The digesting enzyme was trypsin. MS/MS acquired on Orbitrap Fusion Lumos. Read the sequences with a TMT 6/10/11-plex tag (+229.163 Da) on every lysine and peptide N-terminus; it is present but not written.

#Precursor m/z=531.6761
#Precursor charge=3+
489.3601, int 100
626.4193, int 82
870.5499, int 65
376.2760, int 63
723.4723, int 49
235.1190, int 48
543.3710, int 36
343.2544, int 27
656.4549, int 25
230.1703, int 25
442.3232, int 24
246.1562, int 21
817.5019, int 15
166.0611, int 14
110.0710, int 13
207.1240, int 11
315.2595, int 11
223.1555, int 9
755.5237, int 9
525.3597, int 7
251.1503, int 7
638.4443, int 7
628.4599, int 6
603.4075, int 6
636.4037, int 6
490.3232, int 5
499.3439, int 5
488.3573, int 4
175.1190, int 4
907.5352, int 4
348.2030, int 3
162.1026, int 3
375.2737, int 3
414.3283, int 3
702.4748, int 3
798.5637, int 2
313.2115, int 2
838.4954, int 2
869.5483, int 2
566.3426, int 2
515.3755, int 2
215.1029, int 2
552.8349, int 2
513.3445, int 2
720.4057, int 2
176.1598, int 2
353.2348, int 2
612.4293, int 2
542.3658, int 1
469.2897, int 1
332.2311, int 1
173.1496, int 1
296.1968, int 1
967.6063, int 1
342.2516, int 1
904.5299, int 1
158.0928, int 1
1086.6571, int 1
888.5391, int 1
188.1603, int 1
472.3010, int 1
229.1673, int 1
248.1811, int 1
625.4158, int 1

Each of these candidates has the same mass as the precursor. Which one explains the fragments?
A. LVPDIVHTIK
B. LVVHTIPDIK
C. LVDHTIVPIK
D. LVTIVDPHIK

Pick D, LVTIVDPHIK. Series b and y, matched ions: 5 for A, 5 for B, 6 for C and 14 for D.

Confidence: very strong, 99%
Labelled peaks: 376.2760: y(1)+ | 489.3601: y(2)+ | 626.4193: y(3)+ | 723.4723: y(4)+ | 838.4954: y(5)+ | 469.2897: y(6)++ | 343.2544: b(1)+ | 442.3232: b(2)+ | 543.3710: b(3)+ | 656.4549: b(4)+ | 755.5237: b(5)+ | 870.5499: b(6)+ | 967.6063: b(7)+ | 552.8349: b(8)++ | 525.3597: b(3)-H2O+ | 638.4443: b(4)-H2O+ | 1086.6571: b(8)-H2O+ | 315.2595: a(1)+ | 414.3283: a(2)+ | 515.3755: a(3)+ | 628.4599: a(4)+ | 207.1240: int(PH-CO) | 215.1029: int(VD) | 223.1555: int(HI-CO) | 235.1190: int(PH) | 251.1503: int(HI) | 348.2030: int(PHI) | 110.0710: imm(H) | 230.1703: cleaved tag